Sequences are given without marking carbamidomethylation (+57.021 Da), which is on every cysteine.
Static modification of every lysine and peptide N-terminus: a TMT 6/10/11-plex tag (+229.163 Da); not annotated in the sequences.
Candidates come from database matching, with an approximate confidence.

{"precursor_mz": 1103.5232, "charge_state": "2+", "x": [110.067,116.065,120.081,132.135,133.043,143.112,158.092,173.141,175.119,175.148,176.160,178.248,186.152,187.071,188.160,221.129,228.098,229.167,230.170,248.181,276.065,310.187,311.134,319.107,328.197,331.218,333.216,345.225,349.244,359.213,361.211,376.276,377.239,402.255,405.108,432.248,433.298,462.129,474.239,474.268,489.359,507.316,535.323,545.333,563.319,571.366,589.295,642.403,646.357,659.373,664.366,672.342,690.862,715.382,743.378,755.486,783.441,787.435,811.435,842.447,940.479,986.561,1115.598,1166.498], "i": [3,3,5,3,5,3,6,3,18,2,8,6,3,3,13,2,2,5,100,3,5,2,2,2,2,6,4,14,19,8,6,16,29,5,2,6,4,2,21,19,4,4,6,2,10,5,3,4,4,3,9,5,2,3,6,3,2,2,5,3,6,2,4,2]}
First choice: EDPTAVACTFSCMMK (99%)
Precursor mass error: -1.2 ppm
Share of listed intensity explained: 38%
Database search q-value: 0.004
Source protein: Coatomer subunit gamma-1 (COPG1, Q9Y678)
Location: 715-729
Observed mass: 2205.032 Da
Fragment ions: 376.276 (y1 +K), 507.316 (y2 +M), 359.213 (b1 +E), 474.239 (b2 +D), 672.342 (b4 +PT), 743.378 (b5 +A), 842.447 (b6 +V), 331.218 (a1), 715.382 (a5), 120.081 (imm. F), 133.043 (imm. C(cam)), 230.170 (intact tag)

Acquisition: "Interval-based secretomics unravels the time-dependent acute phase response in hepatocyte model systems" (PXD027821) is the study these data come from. The sample analysed here came from Homo sapiens. Sample details: material: secretome (cell culture supernatant). Digestion: trypsin. The instrument used was Q Exactive.